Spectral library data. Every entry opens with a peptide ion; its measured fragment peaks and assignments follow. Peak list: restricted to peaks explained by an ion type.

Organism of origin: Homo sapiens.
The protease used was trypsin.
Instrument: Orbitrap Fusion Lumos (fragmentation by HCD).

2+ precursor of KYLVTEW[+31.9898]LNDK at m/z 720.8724
129.1027  1.000 <y1-H2O+>
130.0867  0.065 <y1-NH3+>
136.0762  0.259 <imm. Y>
147.1133  0.156 <y1+>
159.0923  0.091 <imm. W>
183.1137  0.040 <internal VT-H2O>
185.1656  0.036 <internal LV-CO>
200.1403  0.318 <internal LN-CO>
201.1242  0.043 <internal VT>
213.1608  0.035 <internal LV>
228.1353  0.370 <internal LN>
231.0985  0.066 <internal TE>
244.1301  0.038 <y2-H2O+>
249.1611  0.444 <internal YL-CO>
262.1411  0.173 <y2+>
264.1719  0.056 <a2+>
274.1564  0.101 <b2-H2O+>
275.1405  0.087 <b2-NH3+>
277.1560  0.460 <internal YL>
292.1671  0.175 <b2+>
332.1627  0.047 <internal W[+31.9898]L>
343.1625  0.058 <internal LND>
359.1580  0.078 <y3-NH3+>
376.1848  0.211 <y3+>
376.2254  0.076 <internal YLV>
377.2563  0.056 <a3+>
387.2413  0.126 <b3-H2O+>
388.2246  0.046 <b3-NH3+>
405.2518  0.156 <b3+>
449.1692  0.109 <internal TEW[+31.9898]>
471.2591  0.033 <y4-H2O+>
472.2428  0.040 <y4-NH3+>
476.3257  0.110 <a4+>
477.2737  0.040 <internal YLVT>
489.2694  0.673 <y4+>
504.3210  0.212 <b4+>
548.2384  0.068 <internal VTEW[+31.9898]>
561.2339  0.043 <internal W[+31.9898]LND>
562.2522  0.037 <internal TEW[+31.9898]L>
689.3286  0.041 <y5-H2O+>
707.3402  0.160 <y5+>
711.8713  0.129 <prec-H2O++>
712.3685  0.168 <prec-NH3++>
734.4125  0.090 <b6+>
818.3773  0.037 <y6-H2O+>
836.3839  0.103 <y6+>
919.4207  0.090 <y7-H2O+>
937.4308  0.547 <y7+>
952.4827  0.164 <b7+>
1018.4890  0.075 <y8-H2O+>
1036.4991  0.432 <y8+>
1131.5706  0.083 <y9-H2O+>
1149.5825  0.579 <y9+>
1294.6359  0.124 <b10+>
1312.6462  0.374 <y10+>
Estimated confidence: probable, 90%